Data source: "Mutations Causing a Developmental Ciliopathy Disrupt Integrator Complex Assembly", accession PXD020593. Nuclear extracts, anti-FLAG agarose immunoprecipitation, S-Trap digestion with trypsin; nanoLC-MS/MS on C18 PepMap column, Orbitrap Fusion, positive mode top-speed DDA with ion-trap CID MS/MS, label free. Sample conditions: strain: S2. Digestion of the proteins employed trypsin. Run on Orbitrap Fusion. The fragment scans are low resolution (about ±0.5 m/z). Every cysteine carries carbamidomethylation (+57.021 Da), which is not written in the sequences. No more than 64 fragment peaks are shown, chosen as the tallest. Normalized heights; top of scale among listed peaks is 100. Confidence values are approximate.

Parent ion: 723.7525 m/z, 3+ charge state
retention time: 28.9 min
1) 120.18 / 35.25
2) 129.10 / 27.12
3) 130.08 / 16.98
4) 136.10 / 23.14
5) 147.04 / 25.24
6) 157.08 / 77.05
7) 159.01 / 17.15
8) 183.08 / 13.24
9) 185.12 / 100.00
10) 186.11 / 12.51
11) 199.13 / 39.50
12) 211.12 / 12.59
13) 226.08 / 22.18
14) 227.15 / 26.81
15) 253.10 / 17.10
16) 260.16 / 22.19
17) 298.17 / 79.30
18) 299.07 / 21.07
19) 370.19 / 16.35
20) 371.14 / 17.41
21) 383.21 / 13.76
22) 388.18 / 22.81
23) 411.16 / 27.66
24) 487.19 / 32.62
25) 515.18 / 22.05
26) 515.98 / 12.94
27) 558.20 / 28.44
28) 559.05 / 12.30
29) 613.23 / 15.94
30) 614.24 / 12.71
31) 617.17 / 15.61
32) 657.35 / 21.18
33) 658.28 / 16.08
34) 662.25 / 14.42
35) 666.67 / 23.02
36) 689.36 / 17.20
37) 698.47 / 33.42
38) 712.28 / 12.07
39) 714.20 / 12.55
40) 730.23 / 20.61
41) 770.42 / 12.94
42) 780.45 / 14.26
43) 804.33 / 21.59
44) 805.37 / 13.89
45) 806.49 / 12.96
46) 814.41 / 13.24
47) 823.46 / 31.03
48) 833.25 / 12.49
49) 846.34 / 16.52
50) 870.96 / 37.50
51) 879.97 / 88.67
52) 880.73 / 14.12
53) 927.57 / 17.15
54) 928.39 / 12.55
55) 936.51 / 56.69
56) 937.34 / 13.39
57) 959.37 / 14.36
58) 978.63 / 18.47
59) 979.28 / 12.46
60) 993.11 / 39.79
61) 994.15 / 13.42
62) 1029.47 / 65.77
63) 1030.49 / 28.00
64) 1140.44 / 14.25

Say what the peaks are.
* 147.04 = y1
* 260.16 = y2
* 388.18 = y3
* 487.19 = y4
* 558.20 = y5
* 657.35 = y6
* 804.33 = y7
* 1029.47 = y9
* 515.18 = y9++
* 698.47 = y12++
* 823.46 = y14++
* 879.97 = y15++
* 936.51 = y16++
* 993.11 = y17++
* 185.12 = b2
* 298.17 = b3
* 411.16 = b4
* 1140.44 = b10
* 129.10 = y1-H2O
* 370.19 = y3-H2O
* 371.14 = y3-NH3
* 157.08 = a2
* 383.21 = a4
* 120.18 = F immonium
* 136.10 = Y immonium
* 559.05 = y5 isotope
* 805.37 = y7 isotope
* 1030.49 = y9 isotope

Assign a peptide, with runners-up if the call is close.
ALLILSYHTQPQFVAVQLK (prob. 0.99)

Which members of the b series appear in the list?
b2, b3, b4 and b10.

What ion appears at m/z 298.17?
The annotation at m/z 298.17 is b3, which stands for the first 3 residues (ALL), charge 1+.